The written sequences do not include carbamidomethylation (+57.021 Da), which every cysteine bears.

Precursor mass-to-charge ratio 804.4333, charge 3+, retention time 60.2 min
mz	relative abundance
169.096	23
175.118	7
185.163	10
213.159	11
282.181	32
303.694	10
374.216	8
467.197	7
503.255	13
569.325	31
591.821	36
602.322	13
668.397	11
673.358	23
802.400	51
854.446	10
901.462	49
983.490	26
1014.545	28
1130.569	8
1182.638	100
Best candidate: VIVDAAVADEFVPALVEAVEAQR
Assignment confidence: 0.99
Close rivals: nothing close
PTMs: none
Molecular formula: C108H175N27O35
Intensity explained: 97%
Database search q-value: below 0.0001
From protein: NAD-dependent aldehyde dehydrogenase (RAM_03975, A0A9R0NRG6)
Taxon: Amycolatopsis mediterranei
Order taken from the database: V1-I2, V3-A6, A8-D9, P13-A14, A21-Q22
Peak identities: y11 (1182.64), y7 (802.40), y8 (901.46), y11^2 (591.82), int. PAL (282.18), b6 (569.33), y9 (1014.55), b10 (983.49), int. PA (169.10), y6 (673.36), y4 (503.26), y5 (602.32), b2 (213.16), b7 (668.40), b9 (854.45), a2 (185.16), y3 (374.22), b11 (1130.57), y1 (175.12)

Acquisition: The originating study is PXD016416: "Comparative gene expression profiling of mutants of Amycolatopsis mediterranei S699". The specimen is from Amycolatopsis mediterranei S699. The enzyme used for digestion was trypsin. Analysis was carried out on Q Exactive.